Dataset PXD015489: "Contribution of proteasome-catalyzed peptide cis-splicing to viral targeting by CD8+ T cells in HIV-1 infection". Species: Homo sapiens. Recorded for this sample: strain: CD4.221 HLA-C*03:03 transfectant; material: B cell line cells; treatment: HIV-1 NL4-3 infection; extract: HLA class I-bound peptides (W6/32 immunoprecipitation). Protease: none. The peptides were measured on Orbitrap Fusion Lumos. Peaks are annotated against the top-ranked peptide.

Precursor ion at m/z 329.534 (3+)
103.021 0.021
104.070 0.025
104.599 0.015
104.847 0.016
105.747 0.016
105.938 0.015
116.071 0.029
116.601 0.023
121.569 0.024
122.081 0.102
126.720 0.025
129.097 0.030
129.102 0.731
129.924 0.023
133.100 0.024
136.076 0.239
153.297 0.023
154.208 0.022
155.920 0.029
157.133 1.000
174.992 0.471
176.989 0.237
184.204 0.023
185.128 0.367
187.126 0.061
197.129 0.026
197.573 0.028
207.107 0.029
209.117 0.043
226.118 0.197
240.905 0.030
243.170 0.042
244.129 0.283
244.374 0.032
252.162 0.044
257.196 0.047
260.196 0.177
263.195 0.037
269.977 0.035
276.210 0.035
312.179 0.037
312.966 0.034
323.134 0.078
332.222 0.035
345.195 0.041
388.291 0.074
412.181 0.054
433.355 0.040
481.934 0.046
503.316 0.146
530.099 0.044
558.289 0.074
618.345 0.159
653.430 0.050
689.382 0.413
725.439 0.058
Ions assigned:
260.196: y2
388.291: y3
503.316: y4
252.162: y4^2
618.345: y5
689.382: y6
345.195: y6^2
185.128: b2
243.170: y2-NH3
157.133: a2
244.129: DK internal
257.196: KK internal
Best match: LALADDKKL, 99%
Elemental formula: C44H79N11O14
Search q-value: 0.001
Residues whose order the peaks leave open: L1-A2, K8-L9